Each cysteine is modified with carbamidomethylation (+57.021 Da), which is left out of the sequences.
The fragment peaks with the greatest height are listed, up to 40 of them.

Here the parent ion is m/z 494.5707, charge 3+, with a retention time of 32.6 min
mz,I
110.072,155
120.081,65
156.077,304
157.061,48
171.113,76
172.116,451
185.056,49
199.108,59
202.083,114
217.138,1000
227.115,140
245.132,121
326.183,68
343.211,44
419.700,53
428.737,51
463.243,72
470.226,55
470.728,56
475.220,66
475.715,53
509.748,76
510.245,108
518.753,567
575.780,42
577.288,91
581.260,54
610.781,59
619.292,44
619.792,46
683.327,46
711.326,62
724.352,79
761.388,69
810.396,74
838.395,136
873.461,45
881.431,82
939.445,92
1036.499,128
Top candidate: MISNPTNFNHVAH (very high, 99%)
Chemical formula: C64H96N20O19S
Monoisotopic mass: 1480.6881 Da
Share of listed intensity explained: 77%
Backbone bonds with an ion: 11 of 12
Species: Homo sapiens
Precursor neutral mass: 1480.690 Da
Order not fixed by the main ion series: M1-I2
Peak identities:
- immonium H, 110.072
- immonium F, 120.081
- y1, 156.077
- VA internal, 171.113
- PT internal, 199.108
- SN internal, 202.083
- a2, 217.138
- y2, 227.115
- b2, 245.132
- y3, 326.183
- y7++, 419.700
- y4, 463.243
- y8++, 470.226
- y8++ iso1, 470.728
- y9-H2O++, 509.748
- y9-NH3++, 510.245
- y9++, 518.753
- y10++, 575.780
- y5, 577.288
- y11-NH3++, 610.781
- y11++, 619.292
- b11-NH3++, 619.792
- PTNFNH internal, 711.326
- y6, 724.352
- y7, 838.395
- y8, 939.445
- y9, 1036.499

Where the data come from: Origin (species): Homo sapiens. Note that fragmentation was by HCD.